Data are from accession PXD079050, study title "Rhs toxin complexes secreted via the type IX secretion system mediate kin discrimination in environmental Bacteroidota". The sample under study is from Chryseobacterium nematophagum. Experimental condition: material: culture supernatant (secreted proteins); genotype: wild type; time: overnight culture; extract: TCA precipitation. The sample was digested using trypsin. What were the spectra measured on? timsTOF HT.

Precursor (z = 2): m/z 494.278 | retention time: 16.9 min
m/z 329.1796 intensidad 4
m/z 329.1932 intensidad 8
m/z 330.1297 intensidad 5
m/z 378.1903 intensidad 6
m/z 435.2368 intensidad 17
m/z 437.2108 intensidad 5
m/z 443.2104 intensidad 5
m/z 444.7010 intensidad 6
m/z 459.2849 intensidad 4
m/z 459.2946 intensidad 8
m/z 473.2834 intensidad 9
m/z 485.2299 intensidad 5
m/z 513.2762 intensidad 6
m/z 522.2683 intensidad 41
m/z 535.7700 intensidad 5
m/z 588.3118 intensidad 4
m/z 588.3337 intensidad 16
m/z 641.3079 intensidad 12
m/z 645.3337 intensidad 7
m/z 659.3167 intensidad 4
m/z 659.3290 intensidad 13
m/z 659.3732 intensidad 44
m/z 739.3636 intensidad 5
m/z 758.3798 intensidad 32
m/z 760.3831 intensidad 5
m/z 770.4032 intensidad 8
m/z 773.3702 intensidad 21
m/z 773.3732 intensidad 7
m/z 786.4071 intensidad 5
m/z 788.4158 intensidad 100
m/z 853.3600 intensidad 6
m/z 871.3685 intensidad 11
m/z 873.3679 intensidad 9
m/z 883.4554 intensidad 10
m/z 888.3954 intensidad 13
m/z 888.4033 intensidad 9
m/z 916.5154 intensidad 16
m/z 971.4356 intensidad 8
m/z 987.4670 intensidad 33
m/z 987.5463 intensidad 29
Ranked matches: {"AKEAELQAK": 0.99}
Mods: none
Monoisotopic mass: 986.5397 Da
Cleavages seen: 6 of 8
Order not fixed by the main ion series: L6-Q7, A8-K9
Peak annotations: 329.1796 [b3], 330.1297 [int EAE], 459.2946 [y4], 588.3337 [y5], 659.3732 [y6], 770.4032 [b7], 788.4158 [y7], 916.5154 [y8], 987.5463 [parent]
Probably co-isolated: VDNHSPYR/2 at m/z 494.24, with 435.2368 [y3], 522.2683 [y4], 659.3290 [y5], 773.3702 [y6], 888.3954 [y7]